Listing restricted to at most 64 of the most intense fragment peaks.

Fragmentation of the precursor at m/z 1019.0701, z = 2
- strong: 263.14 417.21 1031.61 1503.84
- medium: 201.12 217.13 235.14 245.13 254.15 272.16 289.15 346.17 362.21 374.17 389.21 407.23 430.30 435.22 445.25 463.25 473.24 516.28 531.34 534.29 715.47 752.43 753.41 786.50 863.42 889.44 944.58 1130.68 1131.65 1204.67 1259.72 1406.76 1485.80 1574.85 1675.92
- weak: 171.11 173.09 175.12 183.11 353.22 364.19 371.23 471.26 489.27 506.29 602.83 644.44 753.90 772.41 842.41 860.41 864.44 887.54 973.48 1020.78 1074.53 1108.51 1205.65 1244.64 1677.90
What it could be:
- VYVTAPFEVSGTAALTGLIK	99%
Mass error: +3.1 ppm; Matched intensity: 81%; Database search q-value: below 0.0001; Protein's organism: Bacillus atrophaeus; Neutral mass: 2036.126 Da; Residues whose order the peaks leave open: V1-Y2, G17-K20
Peak annotations:
y4 430.30
y5 531.34
y6 644.44
y7 715.47
y8 786.50
y9 887.54
y10 944.58
y11 1031.61
y12 1130.68
y13 1259.72
y14 1406.76
y15 1503.84
y15²⁺ 752.43
y16 1574.85
y17 1675.92
b2 263.14
b3 362.21
b4 463.25
b5 534.29
y15-H2O 1485.80
b2-H2O 245.13
b4-H2O 445.25
b5-H2O 516.28
b8-H2O 889.44
a2 235.14
a5 506.29
internal GL 171.11
internal TA 173.09
internal VT-H2O 183.11
internal VT 201.12
internal VTA-H2O 254.15
internal VTA 272.16
internal YVT-H2O 346.17
internal YVT 364.19
internal PFE 374.17
internal TAPF 417.21
internal YVTA 435.22
internal PFEV 473.24

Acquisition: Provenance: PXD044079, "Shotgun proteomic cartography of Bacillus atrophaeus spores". Taxon: Bacillus atrophaeus ATCC 9372. Protein digestion was performed with trypsin. The instrument used was Q Exactive HF.